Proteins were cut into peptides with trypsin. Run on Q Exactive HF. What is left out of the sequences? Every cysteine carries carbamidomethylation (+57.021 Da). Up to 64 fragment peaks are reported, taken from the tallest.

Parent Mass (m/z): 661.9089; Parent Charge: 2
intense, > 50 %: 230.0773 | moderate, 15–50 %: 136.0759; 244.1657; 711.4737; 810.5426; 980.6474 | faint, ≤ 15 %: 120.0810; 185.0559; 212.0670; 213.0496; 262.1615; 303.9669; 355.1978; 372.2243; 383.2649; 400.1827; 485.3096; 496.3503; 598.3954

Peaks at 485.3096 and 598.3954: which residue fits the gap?
That is a gap of 113.0858, so it matches leucine or isoleucine (L/I) (residue mass 113.0841).

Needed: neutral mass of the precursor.
Subtract 1.00728 from the m/z and multiply the result by 2: 1321.803 Da.

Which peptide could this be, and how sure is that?
DNIGLVLLLQPK
Posterior probability: 99%
Runners-up: -

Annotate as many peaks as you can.
b2 = 230.0773, y7 = 810.5426, y9 = 980.6474, y6 = 711.4737, y2 = 244.1657, y4 = 485.3096, y5 = 598.3954, y3 = 372.2243, b4 = 400.1827, y3-NH3 = 355.1978, b2-NH3 = 213.0496, int(IGLV) = 383.2649, b2-H2O = 212.0670

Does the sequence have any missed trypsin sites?
It has none.

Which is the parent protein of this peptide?
Protein angel homolog 2 (Angel2, Q8K1C0), residues 284 to 295.